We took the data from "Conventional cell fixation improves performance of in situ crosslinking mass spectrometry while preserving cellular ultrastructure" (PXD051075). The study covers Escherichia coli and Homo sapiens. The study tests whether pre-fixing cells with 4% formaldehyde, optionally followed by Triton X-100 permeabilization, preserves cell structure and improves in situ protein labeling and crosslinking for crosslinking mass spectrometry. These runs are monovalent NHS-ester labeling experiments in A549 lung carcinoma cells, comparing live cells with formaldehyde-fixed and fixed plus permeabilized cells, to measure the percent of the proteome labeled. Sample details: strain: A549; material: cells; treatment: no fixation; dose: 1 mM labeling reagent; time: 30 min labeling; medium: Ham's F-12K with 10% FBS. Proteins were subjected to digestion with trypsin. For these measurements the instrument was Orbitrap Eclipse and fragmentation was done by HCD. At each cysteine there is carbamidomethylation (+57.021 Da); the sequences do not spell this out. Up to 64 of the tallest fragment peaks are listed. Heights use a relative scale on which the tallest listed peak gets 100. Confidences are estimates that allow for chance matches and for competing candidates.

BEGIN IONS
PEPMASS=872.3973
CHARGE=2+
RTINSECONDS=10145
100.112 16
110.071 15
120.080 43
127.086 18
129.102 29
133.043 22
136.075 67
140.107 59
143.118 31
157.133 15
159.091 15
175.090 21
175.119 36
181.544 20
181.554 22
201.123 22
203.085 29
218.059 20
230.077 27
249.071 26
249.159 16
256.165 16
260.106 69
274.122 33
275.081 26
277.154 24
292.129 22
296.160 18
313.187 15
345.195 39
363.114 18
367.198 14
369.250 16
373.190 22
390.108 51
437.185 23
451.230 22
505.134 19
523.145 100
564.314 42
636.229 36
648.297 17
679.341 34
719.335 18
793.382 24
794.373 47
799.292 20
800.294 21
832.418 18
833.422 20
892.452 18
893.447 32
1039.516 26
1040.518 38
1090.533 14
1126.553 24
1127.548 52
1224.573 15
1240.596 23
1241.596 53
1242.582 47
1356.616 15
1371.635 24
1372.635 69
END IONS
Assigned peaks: y2 +DD (249.07), y4 +GG (363.11), y5 +C (523.15), y6 +L (636.23), y7 +Y (799.29), b5 (648.30), b6 +A (719.34), b7 +L (832.42), y5-H2O (505.13), imm(C(cam)) (133.04), imm(Y) (136.08), y7 isotope (800.29)
Candidates, best first:
* GDYQK(+56.03)ALLYLCGGDD: fairly confident
Matched intensity: 21% | Cleavages seen: 8 of 14 | Measured neutral mass: 1742.780 Da